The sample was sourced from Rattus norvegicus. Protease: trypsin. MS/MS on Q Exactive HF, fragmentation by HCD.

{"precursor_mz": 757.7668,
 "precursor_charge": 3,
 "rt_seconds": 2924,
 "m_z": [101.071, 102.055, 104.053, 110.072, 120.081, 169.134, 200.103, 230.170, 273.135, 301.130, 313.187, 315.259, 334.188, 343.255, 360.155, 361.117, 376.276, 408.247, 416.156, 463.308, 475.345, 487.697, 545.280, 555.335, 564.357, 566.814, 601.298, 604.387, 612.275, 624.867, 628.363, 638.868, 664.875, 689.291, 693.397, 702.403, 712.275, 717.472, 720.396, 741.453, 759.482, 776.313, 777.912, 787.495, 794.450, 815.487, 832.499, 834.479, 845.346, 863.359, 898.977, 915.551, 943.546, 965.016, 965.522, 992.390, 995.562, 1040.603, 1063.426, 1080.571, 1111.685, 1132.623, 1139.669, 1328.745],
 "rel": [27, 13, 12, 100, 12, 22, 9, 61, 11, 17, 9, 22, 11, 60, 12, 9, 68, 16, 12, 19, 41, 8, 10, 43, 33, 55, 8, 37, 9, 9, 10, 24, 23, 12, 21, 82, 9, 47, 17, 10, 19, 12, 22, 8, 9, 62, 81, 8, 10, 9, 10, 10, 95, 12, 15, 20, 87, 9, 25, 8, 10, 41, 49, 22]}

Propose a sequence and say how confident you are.
(tmt)-LPDFIQPVHYDLEVK(tmt) (0.99)

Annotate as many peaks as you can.
101.071 [Imm-Q], 102.055 [Imm-E], 110.072 [Imm-H], 120.081 [Imm-F], 230.170 [whole tag], 273.135 [internal HY-CO], 301.130 [internal HY], 315.259 [a1], 334.188 [internal PVH], 343.255 [b1], 360.155 [internal PDF], 376.276 [y1], 416.156 [internal HYD], 475.345 [y2], 555.335 [b3], 566.814 [y7^2], 601.298 [internal PDFIQ], 604.387 [y3], 612.275 [internal PVHYD], 638.868 [b9^2], 664.875 [y9^2], 702.403 [b4], 717.472 [y4], 720.396 [b10^2], 777.912 [b11^2], 787.495 [a5], 815.487 [b5], 832.499 [y5], 898.977 [b13^2], 915.551 [a6], 943.546 [b6], 965.016 [y14^2], 965.522 [y14^2+i], 995.562 [y6], 1040.603 [b7], 1132.623 [y7], 1139.669 [b8], 1328.745 [y9]
Probable co-eluting peptide: (tmt)-NDDDSSEAMNDILAQVATNTETSK(tmt) (4+, m/z 757.62): 463.308 [y2], 564.357 [y3], 689.291 [b4], 693.397 [y4], 794.450 [y5], 863.359 [b6], 1080.571 [y8]